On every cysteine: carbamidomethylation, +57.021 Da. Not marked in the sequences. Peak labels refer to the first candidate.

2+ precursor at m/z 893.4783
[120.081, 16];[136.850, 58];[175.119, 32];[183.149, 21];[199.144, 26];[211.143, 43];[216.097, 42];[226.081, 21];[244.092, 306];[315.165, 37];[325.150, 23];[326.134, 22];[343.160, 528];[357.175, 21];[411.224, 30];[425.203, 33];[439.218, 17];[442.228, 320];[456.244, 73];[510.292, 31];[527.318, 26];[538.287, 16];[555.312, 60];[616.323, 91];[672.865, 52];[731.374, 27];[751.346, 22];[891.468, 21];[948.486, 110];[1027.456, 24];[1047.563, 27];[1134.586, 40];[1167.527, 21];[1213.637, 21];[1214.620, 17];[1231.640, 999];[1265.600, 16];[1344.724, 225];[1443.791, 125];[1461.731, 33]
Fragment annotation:
- 175.119: y1 +R
- 891.468: y8
- 948.486: y9 +G
- 1047.563: y10 +V
- 1134.586: y11 +S
- 1231.640: y12 +P
- 616.323: y12 2+
- 1344.724: y13 +L
- 672.865: y13 2+
- 1443.791: y14 +V
- 244.092: b2 +NE
- 343.160: b3 +V
- 442.228: b4 +V
- 555.312: b5 +L
- 1213.637: y12-H2O
- 1214.620: y12-NH3
- 226.081: b2-H2O
- 325.150: b3-H2O
- 326.134: b3-NH3
- 425.203: b4-NH3
- 538.287: b5-NH3
- 216.097: a2
- 315.165: a3
- 527.318: a5
- 183.149: internal LP-CO
- 199.144: internal VV
- 211.143: internal LP
Best match: NEVVLPSVGSWSSLGVR [very high]
PTMs: none
Formula: C79H128N22O25
Monoisotopic mass: 1784.9421 Da
Precursor mass error: -0.0 ppm
Backbone bonds with an ion: 9 of 16
Precursor neutral mass: 1784.942 Da

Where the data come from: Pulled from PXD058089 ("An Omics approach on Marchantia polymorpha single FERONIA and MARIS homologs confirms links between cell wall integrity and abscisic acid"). Sample origin: Marchantia polymorpha. Sample details: run type: fraction series; material: thallus with rhizoids; pooled conditions: Tak-1, Tak-2, Mpfer-1, Mpmri-1; extract: strong cation exchange fractionation; fraction: SCX fraction 7. Protein cleavage by trypsin. The mass spectrometer used was Q Exactive Plus, with HCD as the fragmentation method.